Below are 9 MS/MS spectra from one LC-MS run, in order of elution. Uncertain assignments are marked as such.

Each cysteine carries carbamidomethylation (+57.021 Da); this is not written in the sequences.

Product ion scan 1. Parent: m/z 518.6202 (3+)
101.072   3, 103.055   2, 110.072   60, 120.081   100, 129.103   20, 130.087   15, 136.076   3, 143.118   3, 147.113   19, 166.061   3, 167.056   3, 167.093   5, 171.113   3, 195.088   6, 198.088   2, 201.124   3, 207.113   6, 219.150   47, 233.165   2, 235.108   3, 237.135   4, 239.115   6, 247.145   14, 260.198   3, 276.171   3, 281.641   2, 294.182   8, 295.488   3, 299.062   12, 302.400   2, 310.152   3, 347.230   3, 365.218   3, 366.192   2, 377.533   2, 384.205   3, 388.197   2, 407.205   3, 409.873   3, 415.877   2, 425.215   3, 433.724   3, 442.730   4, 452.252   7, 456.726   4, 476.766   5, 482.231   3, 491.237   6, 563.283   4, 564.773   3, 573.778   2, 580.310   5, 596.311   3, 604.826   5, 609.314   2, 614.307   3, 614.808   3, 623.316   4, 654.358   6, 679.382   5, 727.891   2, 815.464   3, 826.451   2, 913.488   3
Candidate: VFVAANHNGSPLSIK
Estimated probability: 99%
Other possibilities: -
Peak assignments: imm(H) (110.072), imm(F) (120.081), y1-H2O (129.103), y1-NH3 (130.087), int(VA-CO) (143.118), y1 (147.113), int(VA) (171.113), int(LS) (201.124), a2 (219.150), b2 (247.145), y2 (260.198), y3 (347.230), y9²⁺ (476.766), y12-NH3²⁺ (596.311), y12²⁺ (604.826), y13²⁺ (654.358), y14²⁺ (727.891), y8 (815.464)

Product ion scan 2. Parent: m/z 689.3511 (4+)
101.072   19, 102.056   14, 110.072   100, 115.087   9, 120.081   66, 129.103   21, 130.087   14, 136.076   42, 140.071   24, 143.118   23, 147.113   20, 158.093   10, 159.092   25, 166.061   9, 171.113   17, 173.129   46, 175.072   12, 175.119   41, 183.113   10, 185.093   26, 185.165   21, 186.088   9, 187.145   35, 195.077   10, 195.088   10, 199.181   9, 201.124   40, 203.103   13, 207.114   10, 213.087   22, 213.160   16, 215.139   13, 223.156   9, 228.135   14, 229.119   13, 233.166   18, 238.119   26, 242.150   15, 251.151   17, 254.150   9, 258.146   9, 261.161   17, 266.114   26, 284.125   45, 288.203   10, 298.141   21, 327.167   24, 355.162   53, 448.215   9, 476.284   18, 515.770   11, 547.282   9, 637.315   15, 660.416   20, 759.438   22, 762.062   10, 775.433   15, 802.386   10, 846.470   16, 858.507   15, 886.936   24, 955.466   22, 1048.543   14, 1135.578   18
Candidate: ETAAVIFLHGLGDTGHSW[Oxidation]ADALSTIR
Estimated probability: 40%
Other possibilities: -
Peak assignments: a1 (102.056), imm(H) (110.072), imm(F) (120.081), int(AV-CO) (143.118), y1-NH3 (158.093), imm(W) (159.092), int(AV) (171.113), int(LS-CO) (173.129), y1 (175.119), int(LS-H2O) (183.113), int(VI-CO) (185.165), int(TI-CO) (187.145), int(HG) (195.088), int(LS) (201.124), a2 (203.103), b2-H2O (213.087), int(VI) (213.160), int(TI) (215.139), int(LH-CO) (223.156), int(GLG) (228.135), int(IF-CO) (233.166), int(AAV) (242.150), int(LH) (251.151), int(IF) (261.161), b3-H2O (284.125), y2 (288.203), b4-H2O (355.162), y4 (476.284), y9-H2O²⁺ (515.770), y18³⁺ (637.315), y7 (775.433), y8 (846.470), y17²⁺ (886.936), y18²⁺ (955.466), y9 (1048.543), y10 (1135.578)

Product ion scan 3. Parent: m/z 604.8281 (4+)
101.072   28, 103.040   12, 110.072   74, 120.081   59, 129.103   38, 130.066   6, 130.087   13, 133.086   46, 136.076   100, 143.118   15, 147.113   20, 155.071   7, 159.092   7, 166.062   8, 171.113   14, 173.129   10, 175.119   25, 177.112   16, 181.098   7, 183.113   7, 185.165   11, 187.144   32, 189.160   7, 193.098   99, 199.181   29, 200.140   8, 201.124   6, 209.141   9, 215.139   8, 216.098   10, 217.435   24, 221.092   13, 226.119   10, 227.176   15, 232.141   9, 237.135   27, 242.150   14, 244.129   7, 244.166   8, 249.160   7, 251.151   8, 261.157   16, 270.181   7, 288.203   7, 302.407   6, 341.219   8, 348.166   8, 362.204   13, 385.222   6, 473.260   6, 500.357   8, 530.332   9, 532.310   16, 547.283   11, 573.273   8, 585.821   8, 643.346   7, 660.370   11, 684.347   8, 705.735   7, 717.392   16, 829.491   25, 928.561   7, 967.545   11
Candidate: GYQVHVLTFTVHM[Oxidation]LLQGLTNK with an M+1 precursor
Estimated probability: 90%
Other possibilities: -
Peak assignments: imm(Q) (101.072), imm(H) (110.072), imm(F) (120.081), y1-H2O (129.103), y1-NH3 (130.087), imm(Y) (136.076), int(GL-CO) (143.118), y1 (147.113), int(GL) (171.113), int(TV-CO) (173.129), int(TV-H2O) (183.113), int(LT-CO) (187.144), a2 (193.098), int(LL-CO) (199.181), int(TV) (201.124), int(VH-CO) (209.141), int(LT) (215.139), int(TN) (216.098), b2 (221.092), int(LL) (227.176), int(VH) (237.135), int(LQ) (242.150), y2-NH3 (244.129), y2 (261.157), y3 (362.204), y5 (532.310), y10²⁺ (585.821), y6-NH3 (643.346), y6 (660.370), b6 (684.347)

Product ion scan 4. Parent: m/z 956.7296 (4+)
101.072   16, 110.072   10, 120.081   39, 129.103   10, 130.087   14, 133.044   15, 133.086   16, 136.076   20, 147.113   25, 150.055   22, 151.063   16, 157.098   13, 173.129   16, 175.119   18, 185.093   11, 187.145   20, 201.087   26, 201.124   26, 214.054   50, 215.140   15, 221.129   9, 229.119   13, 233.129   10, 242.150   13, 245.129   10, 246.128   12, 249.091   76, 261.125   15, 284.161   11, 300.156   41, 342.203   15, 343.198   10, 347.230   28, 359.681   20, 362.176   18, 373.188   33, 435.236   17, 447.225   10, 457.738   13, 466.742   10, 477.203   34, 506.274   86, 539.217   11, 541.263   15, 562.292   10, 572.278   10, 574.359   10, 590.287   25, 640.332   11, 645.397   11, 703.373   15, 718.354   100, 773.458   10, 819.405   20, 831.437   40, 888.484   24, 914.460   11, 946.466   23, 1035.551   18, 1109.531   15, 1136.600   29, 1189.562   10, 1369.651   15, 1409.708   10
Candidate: TM[Oxidation]LDILQTLSLSLSADIHK[GG]DQPYYDIPDAPYR with an M+1 precursor
Estimated probability: 90%
Other possibilities: -
Peak assignments: imm(Q) (101.072), imm(H) (110.072), imm(Y) (136.076), int(LS-CO) (173.129), y1 (175.119), b2-CH4SO (185.093), int(TL-CO) (187.145), int(LS) (201.124), int(TL) (215.140), int(LD) (229.119), int(PY-CO) (233.129), int(LQ) (242.150), y4-NH3²⁺ (245.129), b2 (249.091), int(PY) (261.125), int(ADI) (300.156), int(LDI) (342.203), int(LQT) (343.198), y6²⁺ (359.681), b3 (362.176), y3 (435.236), b4 (477.203), y4 (506.274), int(PYYD) (539.217), a5 (562.292), b5-H2O (572.278), b5 (590.287), b6 (703.373), y6 (718.354), b7 (831.437), b8-H2O (914.460), y8 (946.466), y9 (1109.531), y19²⁺ (1189.562), y11 (1369.651)

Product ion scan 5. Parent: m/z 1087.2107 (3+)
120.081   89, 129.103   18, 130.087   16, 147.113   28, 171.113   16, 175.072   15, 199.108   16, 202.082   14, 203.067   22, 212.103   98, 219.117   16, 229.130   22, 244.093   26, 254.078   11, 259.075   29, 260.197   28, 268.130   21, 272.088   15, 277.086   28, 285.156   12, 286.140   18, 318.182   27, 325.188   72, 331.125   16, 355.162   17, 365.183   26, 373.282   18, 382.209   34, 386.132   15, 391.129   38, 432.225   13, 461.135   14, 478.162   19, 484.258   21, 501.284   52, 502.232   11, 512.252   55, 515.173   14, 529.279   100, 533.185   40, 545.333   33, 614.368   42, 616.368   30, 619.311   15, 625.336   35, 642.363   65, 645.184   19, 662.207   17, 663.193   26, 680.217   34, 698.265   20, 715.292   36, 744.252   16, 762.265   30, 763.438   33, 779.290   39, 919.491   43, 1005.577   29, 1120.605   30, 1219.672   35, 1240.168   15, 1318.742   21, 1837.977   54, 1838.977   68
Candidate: DSSNEM[Oxidation]VPNLGFIPTSSFVVDK[GG]FAGDILK with an M+2 precursor
Estimated probability: 99%
Other possibilities: -
Peak assignments: imm(F) (120.081), y1-H2O (129.103), y1-NH3 (130.087), y1 (147.113), a2 (175.072), b2 (203.067), int(AGD) (244.093), y2 (260.197), int(PTS-H2O) (268.130), b3-H2O (272.088), int(NLG) (285.156), int(PTS) (286.140), int(LGF) (318.182), int(PNL) (325.188), int(SNE) (331.125), y3 (373.282), int(PNLG) (382.209), b4-H2O (386.132), int(NEM[Oxidation]) (391.129), int(NLGF) (432.225), int(SNEM[Oxidation]) (478.162), b5-H2O (515.173), int(PNLGF) (529.279), b5 (533.185), y5 (545.333), y6 (616.368), int(PTSSFV) (619.311), int(PNLGFI) (642.363), b6-H2O (662.207), b6-NH3 (663.193), b6 (680.217), b7-CH4SO (715.292), b7-NH3 (762.265), y7 (763.438), b7 (779.290), y16²⁺ (919.491), y8 (1005.577), y9 (1120.605), y10 (1219.672), y22²⁺ (1240.168), y11 (1318.742), y16 (1837.977), y16 13C (1838.977)

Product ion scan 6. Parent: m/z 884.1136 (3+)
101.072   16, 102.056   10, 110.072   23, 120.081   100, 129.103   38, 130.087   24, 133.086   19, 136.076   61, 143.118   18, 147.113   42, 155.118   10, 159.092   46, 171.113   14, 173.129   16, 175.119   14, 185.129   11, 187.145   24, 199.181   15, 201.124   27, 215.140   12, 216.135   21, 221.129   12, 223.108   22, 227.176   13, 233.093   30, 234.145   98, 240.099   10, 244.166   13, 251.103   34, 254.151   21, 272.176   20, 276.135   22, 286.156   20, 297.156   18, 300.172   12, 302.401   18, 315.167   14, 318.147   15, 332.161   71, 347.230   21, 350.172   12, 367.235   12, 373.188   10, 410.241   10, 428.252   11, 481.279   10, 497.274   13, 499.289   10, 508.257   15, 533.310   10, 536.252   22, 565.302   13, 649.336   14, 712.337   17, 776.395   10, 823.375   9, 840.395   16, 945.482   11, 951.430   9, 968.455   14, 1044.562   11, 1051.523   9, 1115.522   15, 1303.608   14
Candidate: YSVWIGGSILASLSTFQQM[Oxidation]W[Dioxidation]ISK
Estimated probability: 90%
Other possibilities: -
Peak assignments: imm(Q) (101.072), imm(F) (120.081), y1-H2O (129.103), y1-NH3 (130.087), imm(Y) (136.076), int(IG-CO) (143.118), y1 (147.113), imm(W) (159.092), int(IG) (171.113), int(SI-CO) (173.129), int(LA) (185.129), int(IL-CO) (199.181), int(SI) (201.124), y2-H2O (216.135), a2 (223.108), int(IL) (227.176), b2-H2O (233.093), y2 (234.145), b2 (251.103), int(WI-CO) (272.176), int(FQ) (276.135), int(VW) (286.156), int(WI) (300.172), int(IGGS) (315.167), b3-H2O (332.161), y3 (347.230), b3 (350.172), int(SVW) (373.188), a4 (508.257), b4 (536.252), y4 (565.302), b5 (649.336), y5 (712.337), y6-CH4SO (776.395), y6-NH3 (823.375), y6 (840.395), b9-H2O (945.482), y7-NH3 (951.430), y7 (968.455), y8-CH4SO (1051.523), y8 (1115.522), y10 (1303.608)

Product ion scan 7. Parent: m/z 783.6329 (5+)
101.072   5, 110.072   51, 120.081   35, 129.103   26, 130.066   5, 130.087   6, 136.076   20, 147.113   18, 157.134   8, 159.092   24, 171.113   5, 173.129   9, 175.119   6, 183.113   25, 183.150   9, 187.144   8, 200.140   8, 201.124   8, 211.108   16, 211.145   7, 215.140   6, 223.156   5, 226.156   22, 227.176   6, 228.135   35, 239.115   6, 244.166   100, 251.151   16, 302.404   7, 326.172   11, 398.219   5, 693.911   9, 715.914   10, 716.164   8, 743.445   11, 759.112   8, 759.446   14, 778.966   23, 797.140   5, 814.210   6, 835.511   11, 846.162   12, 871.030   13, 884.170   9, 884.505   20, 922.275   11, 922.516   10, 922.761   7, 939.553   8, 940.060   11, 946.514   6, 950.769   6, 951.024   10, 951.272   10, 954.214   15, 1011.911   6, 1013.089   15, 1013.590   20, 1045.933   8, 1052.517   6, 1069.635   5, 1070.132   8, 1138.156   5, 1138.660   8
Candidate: LNWDLHTATPLDFLHIFHAIAVSTRPQLLFSLPK with an M+2 precursor
Estimated probability: 90%
Other possibilities: -
Peak assignments: imm(Q) (101.072), imm(H) (110.072), imm(F) (120.081), y1-H2O (129.103), y1-NH3 (130.087), y1 (147.113), imm(W) (159.092), int(AV) (171.113), int(SL-CO) (173.129), int(SL-H2O) (183.113), int(PL-CO) (183.150), a2 (200.140), int(SL) (201.124), b2-NH3 (211.108), int(PL) (211.145), int(LH-CO) (223.156), y2-H2O (226.156), int(LL) (227.176), b2 (228.135), int(HT) (239.115), y2 (244.166), int(LH) (251.151), int(PLD) (326.172), int(FLH) (398.219), y12²⁺ (693.911), y13²⁺ (743.445), y20³⁺ (759.112), y20³⁺ 13C (759.446), y14²⁺ (778.966), y15²⁺ (835.511), y16²⁺ (871.030), y23³⁺ (884.170), y23³⁺ 13C (884.505), y17²⁺ (939.553), y17²⁺ 13C (940.060), y25³⁺ (954.214), y18²⁺ (1013.089), y18²⁺ 13C (1013.590), b9 (1052.517), y19²⁺ (1069.635), y19²⁺ 13C (1070.132), y20²⁺ (1138.156), y20²⁺ 13C (1138.660)

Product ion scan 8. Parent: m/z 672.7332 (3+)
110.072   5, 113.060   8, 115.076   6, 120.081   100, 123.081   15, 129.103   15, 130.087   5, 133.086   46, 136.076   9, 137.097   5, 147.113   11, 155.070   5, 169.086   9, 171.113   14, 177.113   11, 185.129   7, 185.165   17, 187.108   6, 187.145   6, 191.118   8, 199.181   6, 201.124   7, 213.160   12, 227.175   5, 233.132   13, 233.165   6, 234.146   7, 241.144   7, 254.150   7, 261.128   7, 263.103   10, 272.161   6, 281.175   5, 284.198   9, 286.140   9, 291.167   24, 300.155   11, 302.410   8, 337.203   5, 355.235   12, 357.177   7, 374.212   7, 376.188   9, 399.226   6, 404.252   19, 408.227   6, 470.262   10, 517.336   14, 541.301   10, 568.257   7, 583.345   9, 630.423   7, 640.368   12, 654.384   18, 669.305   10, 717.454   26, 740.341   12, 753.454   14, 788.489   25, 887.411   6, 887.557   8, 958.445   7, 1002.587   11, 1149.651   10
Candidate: IGEVALAVIFDVASIILGSK with an M+1 precursor
Estimated probability: 99%
Other possibilities: -
Peak assignments: imm(F) (120.081), y1-H2O (129.103), y1-NH3 (130.087), y1 (147.113), b2 (171.113), int(AL) (185.129), int(VI-CO) (185.165), int(II-CO) (199.181), int(SI) (201.124), int(VI) (213.160), int(II) (227.175), y2 (234.146), int(FD) (263.103), a3 (272.161), int(VAL) (284.198), int(GEV) (286.140), y3 (291.167), b3 (300.155), int(VALA) (355.235), int(GEVA) (357.177), int(IFD) (376.188), b4 (399.226), y4 (404.252), b5 (470.262), y5 (517.336), b6 (583.345), y6 (630.423), b7 (654.384), y7 (717.454), b8 (753.454), y8 (788.489), y9 (887.557), y10 (1002.587), y11 (1149.651)

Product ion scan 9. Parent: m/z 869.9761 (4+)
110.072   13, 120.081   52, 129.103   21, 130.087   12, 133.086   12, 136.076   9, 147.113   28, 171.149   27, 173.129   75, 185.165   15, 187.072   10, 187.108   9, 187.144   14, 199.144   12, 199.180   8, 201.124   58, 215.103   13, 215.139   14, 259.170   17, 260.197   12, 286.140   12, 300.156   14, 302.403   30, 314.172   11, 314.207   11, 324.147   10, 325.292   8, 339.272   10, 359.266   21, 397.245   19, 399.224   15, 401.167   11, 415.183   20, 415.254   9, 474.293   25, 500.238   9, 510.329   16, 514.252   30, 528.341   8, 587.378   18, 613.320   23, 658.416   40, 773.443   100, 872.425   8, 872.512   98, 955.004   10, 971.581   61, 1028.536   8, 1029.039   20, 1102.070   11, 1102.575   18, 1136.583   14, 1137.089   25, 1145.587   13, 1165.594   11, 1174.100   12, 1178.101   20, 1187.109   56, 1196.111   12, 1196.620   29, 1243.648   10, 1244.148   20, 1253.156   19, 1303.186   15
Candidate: SLLTLLWHCSLDALREFFSTIVVDAIDVLK with an M+2 precursor
Estimated probability: 99%
Other possibilities: -
Peak assignments: imm(H) (110.072), imm(F) (120.081), y1-H2O (129.103), y1-NH3 (130.087), y1 (147.113), int(VV-CO) (171.149), a2 (173.129), int(DA) (187.072), int(VD-CO) (187.108), int(LT-CO) (187.144), int(VV) (199.144), b2 (201.124), int(VD) (215.103), int(LT) (215.139), y2 (260.197), int(VDA) (286.140), int(LDA) (300.156), int(VVD) (314.172), b3 (314.207), int(WH) (324.147), y3 (359.266), b4-H2O (397.245), int(VDAI) (399.224), int(DAID) (415.183), b4 (415.254), y4 (474.293), b5-H2O (510.329), b5 (528.341), y5 (587.378), y6 (658.416), y7 (773.443), y8 (872.512), b16²⁺ (955.004), y9 (971.581), b17²⁺ (1028.536), b17²⁺ 13C (1029.039), b18²⁺ (1102.070), b18²⁺ 13C (1102.575), b19-H2O²⁺ (1136.583), b19-NH3²⁺ (1137.089), b19²⁺ (1145.587), b20-H2O²⁺ (1187.109), b20²⁺ (1196.111), b20²⁺ 13C (1196.620), b21-H2O²⁺ (1243.648), b21-NH3²⁺ (1244.148)

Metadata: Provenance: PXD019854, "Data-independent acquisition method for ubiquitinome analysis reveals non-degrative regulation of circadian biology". The sample derives from Homo sapiens. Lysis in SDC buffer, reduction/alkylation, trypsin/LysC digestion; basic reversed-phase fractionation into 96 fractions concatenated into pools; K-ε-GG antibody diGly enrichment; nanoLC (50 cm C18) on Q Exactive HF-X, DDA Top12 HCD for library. Experimental condition: strain: U2OS; material: cells; treatment: MG132 (proteasome inhibitor); dose: 10 µM; time: 4 h; medium: DMEM with 10% fetal bovine serum; extract: diGly (K-ε-GG) antibody enrichment; fraction: pool P2. The proteins underwent trypsin digestion. Fragmentation was carried out by HCD.